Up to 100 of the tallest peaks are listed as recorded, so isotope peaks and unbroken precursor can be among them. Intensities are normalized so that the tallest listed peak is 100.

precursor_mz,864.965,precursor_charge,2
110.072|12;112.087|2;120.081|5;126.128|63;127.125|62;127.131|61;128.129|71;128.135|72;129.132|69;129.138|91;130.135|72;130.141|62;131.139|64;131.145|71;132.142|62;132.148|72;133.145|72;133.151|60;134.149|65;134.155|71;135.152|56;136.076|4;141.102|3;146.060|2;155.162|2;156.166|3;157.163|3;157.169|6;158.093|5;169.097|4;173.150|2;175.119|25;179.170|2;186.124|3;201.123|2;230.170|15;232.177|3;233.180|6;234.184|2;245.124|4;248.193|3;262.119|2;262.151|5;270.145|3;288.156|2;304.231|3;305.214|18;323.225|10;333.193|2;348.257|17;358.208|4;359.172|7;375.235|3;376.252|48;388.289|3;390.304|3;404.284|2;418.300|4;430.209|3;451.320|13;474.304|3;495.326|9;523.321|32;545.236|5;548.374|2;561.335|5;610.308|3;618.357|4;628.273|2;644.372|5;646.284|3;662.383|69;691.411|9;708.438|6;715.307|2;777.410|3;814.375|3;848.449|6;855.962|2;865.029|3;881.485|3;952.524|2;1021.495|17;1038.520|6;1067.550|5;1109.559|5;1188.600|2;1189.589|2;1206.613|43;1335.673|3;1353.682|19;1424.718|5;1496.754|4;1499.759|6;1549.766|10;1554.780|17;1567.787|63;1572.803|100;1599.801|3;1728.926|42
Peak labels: 175.119 y1; 262.151 y2; 375.235 y3; 474.304 y4; 561.335 y5; 662.383 y6; 777.410 y7; 848.449 y8; 1038.520 y9; 1109.559 y10; 1206.613 y11; 1353.682 y12; 376.252 b1; 523.321 b2; 691.411 b4; 881.485 b5; 952.524 b6; 1067.550 b7; 158.093 y1-NH3; 245.124 y2-NH3; 358.208 y3-NH3; 644.372 y6-H2O; 1021.495 y9-NH3; 1188.600 y11-H2O; 1189.589 y11-NH3; 1335.673 y12-H2O; 348.257 a1; 495.326 a2; 855.962 precursor-H2O(2+); 1728.926 precursor; 141.102 int PA-CO; 169.097 int PA; 201.123 int LS; 262.119 int AW[Trp->Kynurenin]; 270.145 int TSV-H2O; 288.156 int TSV; 359.172 int PAW[Trp->Kynurenin]; 430.209 int PAW[Trp->Kynurenin]A; 545.236 int PAW[Trp->Kynurenin]AD; 646.284 int PAW[Trp->Kynurenin]ADT; 112.087 imm. R-NH3; 120.081 imm. F; 305.214 cleaved tag; 126.128 tag reporter; 127.125 tag reporter; 127.131 tag reporter; 128.129 tag reporter; 128.135 tag reporter; 129.132 tag reporter; 129.138 tag reporter; 130.135 tag reporter; 130.141 tag reporter; 131.139 tag reporter; 131.145 tag reporter; 132.142 tag reporter; 132.148 tag reporter; 133.145 tag reporter; 133.151 tag reporter; 134.149 tag reporter; 134.155 tag reporter; 135.152 tag reporter
Match: [TMTpro]-AFPAW[Trp->Kynurenin]ADTSVLSR
Probability: 90%
Other contenders: none in contention
Formula: C72[13C]7H122N18[15N]2O23 | Bonds covered: 12 of 12 | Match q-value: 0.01 | Observed mass: 1727.915 Da | Order not shown by the fragments: none

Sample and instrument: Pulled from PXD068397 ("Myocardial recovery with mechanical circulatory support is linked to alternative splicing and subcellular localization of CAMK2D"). Sample species: Homo sapiens. The peptides come from proteins digested with trypsin. The instrument used was Q Exactive HF-X. Fragment m/z values are singly charged equivalents where a charge could be assigned, and as recorded otherwise.